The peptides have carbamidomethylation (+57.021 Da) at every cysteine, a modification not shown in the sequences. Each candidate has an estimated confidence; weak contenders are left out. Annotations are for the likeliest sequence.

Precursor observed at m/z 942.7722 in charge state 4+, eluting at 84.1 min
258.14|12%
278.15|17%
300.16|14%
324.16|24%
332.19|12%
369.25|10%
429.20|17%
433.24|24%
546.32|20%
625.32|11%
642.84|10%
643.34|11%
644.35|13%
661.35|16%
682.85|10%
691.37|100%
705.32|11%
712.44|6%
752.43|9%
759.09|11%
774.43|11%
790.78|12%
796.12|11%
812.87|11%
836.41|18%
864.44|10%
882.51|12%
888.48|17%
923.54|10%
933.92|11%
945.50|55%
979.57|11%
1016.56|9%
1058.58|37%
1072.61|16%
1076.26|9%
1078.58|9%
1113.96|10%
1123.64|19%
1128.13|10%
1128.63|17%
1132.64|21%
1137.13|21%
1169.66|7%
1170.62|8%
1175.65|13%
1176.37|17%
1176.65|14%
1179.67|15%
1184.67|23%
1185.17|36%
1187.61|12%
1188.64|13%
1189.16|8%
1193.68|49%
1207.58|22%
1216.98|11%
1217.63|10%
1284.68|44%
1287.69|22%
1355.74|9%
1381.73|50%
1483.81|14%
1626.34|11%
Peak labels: y3 = 332.19, y4 = 433.24, y5 = 546.32, y6 = 661.35, y7 = 774.43, y8 = 888.48, y9 = 945.50, y10 = 1058.58, y11 = 1187.61, y12 = 1284.68, y12 2+ = 642.84, y13 = 1381.73, y13 2+ = 691.37, y32 3+ = 1175.65, b3 = 300.16, b4 = 429.20, b6 = 643.34, b20 2+ = 1137.13, b21 2+ = 1193.68, b21 3+ = 796.12, y2-NH3 = 258.14, y13-NH3 2+ = 682.85, y22-H2O 2+ = 1179.67, b6-H2O = 625.32, b19-H2O 2+ = 1078.58, b20-H2O 2+ = 1128.13, b20-NH3 2+ = 1128.63, b21-H2O 2+ = 1184.67, b21-NH3 2+ = 1185.17, internal-PPE = 324.16, b6 isotope = 644.35
Suggested sequence: EIGELTQLKELHIQGNRLTVLPPELGNLDLTGQK isolated at M+1
Estimated confidence: highly likely, 90%
Other candidates: none close
Modifications: none | Chemical formula: C166H280N46O53 | Monoisotopic mass: 3766.0629 Da | Bond coverage: 16 of 33 | Organism: Homo sapiens | Precursor neutral mass: 3767.060 Da (M+1 peak) | Stretches of unproven order: E1-I2, L5-T6, Q7-V20, G32-K34

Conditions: The sample material stems from Homo sapiens. The sample: clinical group: rheumatoid arthritis; material: CD8+ T cells; method: LC-MS/MS Q Exactive. The protease here was trypsin. Peptide fragmentation: HCD.